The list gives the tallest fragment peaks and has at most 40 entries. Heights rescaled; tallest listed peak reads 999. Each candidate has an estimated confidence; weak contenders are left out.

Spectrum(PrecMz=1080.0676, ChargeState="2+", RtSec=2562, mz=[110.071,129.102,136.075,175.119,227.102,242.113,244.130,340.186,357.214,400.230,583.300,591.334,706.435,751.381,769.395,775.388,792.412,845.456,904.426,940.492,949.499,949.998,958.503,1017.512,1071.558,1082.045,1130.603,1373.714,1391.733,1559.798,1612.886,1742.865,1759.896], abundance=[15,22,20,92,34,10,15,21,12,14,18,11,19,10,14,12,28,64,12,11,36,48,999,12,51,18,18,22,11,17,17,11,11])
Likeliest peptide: KDPELWGSVLLESNPYRR
How sure: 90%
Molecular formula: C97H151N27O29 | Monoisotopic mass: 2158.1171 Da | Explained intensity: 91% | Bonds covered: 7 of 17 | Protein's organism: Homo sapiens | Residues whose order the peaks leave open: K1-D2, P3-E4, G7-E12, S13-N14, P15-R17
Assigned peaks: {"y1": 175.119, "y4": 591.334, "y6": 792.412, "y14^2": 845.456, "y16^2": 958.503, "b2": 244.130, "b5": 583.300, "b6": 769.395, "y6-NH3": 775.388, "y7-NH3": 904.426, "y8-NH3": 1017.512, "y9-NH3": 1130.603, "y12-NH3": 1373.714, "y13-NH3": 1559.798, "y16-H2O^2": 949.499, "y16-NH3^2": 949.998, "b2-NH3": 227.102, "b6-H2O": 751.381, "precursor-NH3^2": 1071.558, "internal PEL": 340.186, "internal GSVL": 357.214, "imm(Y)": 136.075}

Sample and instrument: Taxonomy: Homo sapiens. Sample details: run type: fraction series; strain: HCCLM3; material: cells; health: hepatocellular carcinoma; method: Q Exactive, data-dependent LC-MS/MS. Dissociation method: HCD.